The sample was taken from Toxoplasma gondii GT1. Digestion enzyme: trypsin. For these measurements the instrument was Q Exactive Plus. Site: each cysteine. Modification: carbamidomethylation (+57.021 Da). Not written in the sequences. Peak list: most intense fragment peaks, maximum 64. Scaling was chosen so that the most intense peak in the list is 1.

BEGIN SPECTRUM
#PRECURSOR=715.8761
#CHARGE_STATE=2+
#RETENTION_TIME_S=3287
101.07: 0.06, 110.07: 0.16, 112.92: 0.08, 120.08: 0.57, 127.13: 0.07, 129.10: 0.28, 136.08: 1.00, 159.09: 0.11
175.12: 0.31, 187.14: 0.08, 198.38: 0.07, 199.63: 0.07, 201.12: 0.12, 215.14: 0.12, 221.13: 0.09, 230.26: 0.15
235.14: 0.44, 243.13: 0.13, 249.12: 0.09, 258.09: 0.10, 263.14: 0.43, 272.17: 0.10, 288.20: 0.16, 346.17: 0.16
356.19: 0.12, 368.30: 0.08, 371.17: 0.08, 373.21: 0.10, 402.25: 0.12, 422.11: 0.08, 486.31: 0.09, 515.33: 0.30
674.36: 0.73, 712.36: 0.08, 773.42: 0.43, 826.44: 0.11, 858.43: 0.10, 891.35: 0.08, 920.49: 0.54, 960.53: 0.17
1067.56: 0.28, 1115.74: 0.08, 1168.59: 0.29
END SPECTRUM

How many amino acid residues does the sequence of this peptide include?
Length: 12 residues.

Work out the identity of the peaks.
175.12 -> y1, 373.21 -> y3, 486.31 -> y4, 674.36 -> y6, 773.42 -> y7, 920.49 -> y8, 1067.56 -> y9, 1168.59 -> y10, 263.14 -> b2, 356.19 -> y3-17, 346.17 -> b3-18, 235.14 -> a2, 221.13 -> internal-TF-28, 249.12 -> internal-TF, 120.08 -> Imm-F, 136.08 -> Imm-Y

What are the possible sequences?
VYTFFVGMLPTR [0.99]

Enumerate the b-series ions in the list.
b2.

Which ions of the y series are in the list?
y1, y3, y4, y6, y7, y8, y9 and y10.

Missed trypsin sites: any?
No missed sites.